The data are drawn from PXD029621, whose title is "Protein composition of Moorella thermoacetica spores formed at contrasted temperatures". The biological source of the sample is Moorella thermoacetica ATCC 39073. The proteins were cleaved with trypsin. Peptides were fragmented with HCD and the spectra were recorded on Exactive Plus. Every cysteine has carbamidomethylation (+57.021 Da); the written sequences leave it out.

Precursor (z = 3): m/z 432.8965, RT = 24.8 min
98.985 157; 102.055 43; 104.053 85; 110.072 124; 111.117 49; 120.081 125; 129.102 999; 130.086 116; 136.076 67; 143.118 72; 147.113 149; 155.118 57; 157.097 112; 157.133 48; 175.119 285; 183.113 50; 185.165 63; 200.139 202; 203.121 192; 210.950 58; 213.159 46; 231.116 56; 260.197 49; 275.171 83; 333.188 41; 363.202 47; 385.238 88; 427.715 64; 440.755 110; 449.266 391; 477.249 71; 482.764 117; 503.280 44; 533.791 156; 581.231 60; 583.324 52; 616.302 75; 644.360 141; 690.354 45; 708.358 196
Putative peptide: MVIVVHDDGRR (90%)
Calculated monoisotopic mass: 1295.6768 Da
Matched intensity: 22%
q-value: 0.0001
Stretches of unproven order: V5-R10
Labelled peaks:
- 175.12: y1
- 203.12: a2
- 533.79: y9 2+
- 110.07: H immonium
- 104.05: M immonium
- 477.25: y8 2+
- 427.72: y7 2+
- 231.12: b2
- 583.32: y10 2+